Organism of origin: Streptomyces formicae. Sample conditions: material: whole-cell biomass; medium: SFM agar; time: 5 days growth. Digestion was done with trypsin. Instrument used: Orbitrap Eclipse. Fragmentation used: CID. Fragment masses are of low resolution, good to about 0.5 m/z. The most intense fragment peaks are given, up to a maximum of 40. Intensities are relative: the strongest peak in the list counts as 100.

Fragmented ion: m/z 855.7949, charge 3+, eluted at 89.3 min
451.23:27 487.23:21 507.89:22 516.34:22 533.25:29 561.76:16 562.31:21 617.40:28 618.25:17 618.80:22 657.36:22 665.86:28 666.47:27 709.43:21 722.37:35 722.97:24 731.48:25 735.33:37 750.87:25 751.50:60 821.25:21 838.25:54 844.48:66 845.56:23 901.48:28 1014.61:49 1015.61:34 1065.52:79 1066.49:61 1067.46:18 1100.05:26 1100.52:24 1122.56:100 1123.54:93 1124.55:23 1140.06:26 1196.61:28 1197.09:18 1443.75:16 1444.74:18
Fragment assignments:
516.34: y4
1065.52: y9
533.25: y9²⁺
1122.56: y10
561.76: y10²⁺
618.80: y11²⁺
617.40: b3
731.48: b4
844.48: b5
901.48: b6
451.23: b6²⁺
1014.61: b7
507.89: b7²⁺
665.86: b11²⁺
1443.75: b12
722.37: b12²⁺
750.87: b13²⁺
1140.06: b20²⁺
1196.61: b21²⁺
845.56: b5 iso1
1015.61: b7 iso1
1066.49: y9 iso1
Call: [+304.2071]-NVVNIGIGGSDLGPAM[+15.9949]AYEVLR (fairly high)
Backbone bonds with an ion: 11 of 21
Source protein: Glucose-6-phosphate isomerase (pgi, A0A291Q622)
Residues the ladder does not order: N1-V3, G8-D11, P14-Y18, E19-V20